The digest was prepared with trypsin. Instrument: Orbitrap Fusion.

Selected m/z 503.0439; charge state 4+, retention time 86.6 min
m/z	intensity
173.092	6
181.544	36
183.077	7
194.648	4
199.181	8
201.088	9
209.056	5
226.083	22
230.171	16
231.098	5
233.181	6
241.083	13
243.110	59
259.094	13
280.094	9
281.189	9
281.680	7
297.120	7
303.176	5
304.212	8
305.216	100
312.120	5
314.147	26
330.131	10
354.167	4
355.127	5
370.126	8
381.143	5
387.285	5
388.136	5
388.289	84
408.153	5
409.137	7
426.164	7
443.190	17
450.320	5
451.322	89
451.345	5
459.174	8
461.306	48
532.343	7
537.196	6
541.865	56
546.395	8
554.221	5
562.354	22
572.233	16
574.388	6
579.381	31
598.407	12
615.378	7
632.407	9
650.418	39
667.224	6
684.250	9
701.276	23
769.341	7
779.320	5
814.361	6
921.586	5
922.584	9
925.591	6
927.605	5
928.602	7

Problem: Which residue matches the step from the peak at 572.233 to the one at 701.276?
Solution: Between the peaks lies a gap of 129.043, matching glutamate (E), for which the residue mass is 129.043.

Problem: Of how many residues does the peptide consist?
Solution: It has 12 residues.

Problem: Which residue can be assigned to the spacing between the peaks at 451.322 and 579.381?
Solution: Gap: 128.059 | Match: glutamine (Q) | Residue mass: 128.059

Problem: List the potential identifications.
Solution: NQAEEELIK[+304.2071]AQK[+304.2071], high, 99%

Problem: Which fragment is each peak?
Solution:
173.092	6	internal-AE-CO
181.544	36	none
183.077	7	internal-AE-H2O
194.648	4	none
199.181	8	none
201.088	9	internal-AE
209.056	5	none
226.083	22	b2-NH3
230.171	16	none
231.098	5	internal-EE-CO
233.181	6	none
241.083	13	internal-EE-H2O
243.110	59	b2
259.094	13	internal-EE
280.094	9	none
281.189	9	none
281.680	7	y2-NH3²⁺
297.120	7	b3-NH3
303.176	5	none
304.212	8	none
305.216	100	tag ion
312.120	5	internal-AEE-H2O
314.147	26	b3
330.131	10	internal-AEE
354.167	4	none
355.127	5	none
370.126	8	internal-EEE-H2O
381.143	5	none
387.285	5	none
388.136	5	internal-EEE
388.289	84	none
408.153	5	none
409.137	7	none
426.164	7	b4-NH3
443.190	17	b4
450.320	5	none
451.322	89	y1
451.345	5	none
459.174	8	internal-AEEE
461.306	48	none
532.343	7	none
537.196	6	none
541.865	56	y4²⁺
546.395	8	internal-IK[+304.2071]
554.221	5	b5-H2O
562.354	22	y2-NH3
572.233	16	b5
574.388	6	none
579.381	31	y2
598.407	12	y5²⁺
615.378	7	none
632.407	9	y3-H2O
650.418	39	y3
667.224	6	none
684.250	9	b6-NH3
701.276	23	b6
769.341	7	none
779.320	5	none
814.361	6	b7
921.586	5	none
922.584	9	none
925.591	6	none
927.605	5	none
928.602	7	none

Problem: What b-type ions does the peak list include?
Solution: b2, b3, b4, b5, b6 and b7.

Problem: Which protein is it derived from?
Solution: Myc box-dependent-interacting protein 1 (Bin1, O08539), residues 203 to 214.

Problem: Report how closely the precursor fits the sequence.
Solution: We calculate m/z 503.0435, so the error is +0.7 ppm.

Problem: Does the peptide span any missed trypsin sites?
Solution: 1 altogether: after K9.